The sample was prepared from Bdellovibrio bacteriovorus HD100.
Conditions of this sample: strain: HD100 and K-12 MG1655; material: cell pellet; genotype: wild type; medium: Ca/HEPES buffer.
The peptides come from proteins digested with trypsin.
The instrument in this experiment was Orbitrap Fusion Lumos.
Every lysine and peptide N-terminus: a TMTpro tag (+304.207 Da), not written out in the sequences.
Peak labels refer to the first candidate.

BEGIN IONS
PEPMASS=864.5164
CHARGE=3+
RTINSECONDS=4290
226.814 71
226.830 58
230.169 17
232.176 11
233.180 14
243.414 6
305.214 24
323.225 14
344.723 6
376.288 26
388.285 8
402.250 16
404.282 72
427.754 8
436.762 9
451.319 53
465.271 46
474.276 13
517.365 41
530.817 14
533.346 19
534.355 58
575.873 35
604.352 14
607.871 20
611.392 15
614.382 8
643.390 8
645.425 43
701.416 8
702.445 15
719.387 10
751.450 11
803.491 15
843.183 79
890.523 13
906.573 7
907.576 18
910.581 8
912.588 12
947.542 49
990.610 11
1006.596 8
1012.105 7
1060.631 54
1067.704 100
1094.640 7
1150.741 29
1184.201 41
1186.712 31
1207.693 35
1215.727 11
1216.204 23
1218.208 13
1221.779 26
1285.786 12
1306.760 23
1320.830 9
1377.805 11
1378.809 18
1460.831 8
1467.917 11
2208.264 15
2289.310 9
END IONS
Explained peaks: y_1 +K 451.319 | y_4 +PSK 1067.704 | y_4^2 534.355 | y_5^2 +M(ox) 607.871 | y_6 +A 1285.786 | y_6^2 643.390 | y_15^2 1094.640 | b_1 +V 404.282 | b_2 +I 517.365 | b_3 +Q 645.425 | b_4 +G 702.445 | b_5 +T 803.491 | b_6 +S 890.523 | b_7 +G 947.542 | b_8 +L 1060.631 | b_9 +F 1207.693 | b_10 +V 1306.760 | b_11 +A 1377.805 | y_5-64 1150.741 | y_5-64^2 575.873 | y_6-64 1221.779 | y_6-64^2 611.392 | y_8-64 1467.917 | b_12-64 1460.831 | a_1 376.288 | p-64^3 843.183 | intact tag 305.214
Best hit: VIQGTSGLFVAM(ox)PSKK
Match probability: 0.99
Calculated monoisotopic mass: 2590.5338 Da
Precursor error: -2.5 ppm
Intensity explained: 59%
Bonds covered: 13 of 15
Protein match: Putative septation protein SpoVG (spoVG, Q6MJH6)
Species: Bdellovibrio bacteriovorus
Precursor neutral mass: 2590.527 Da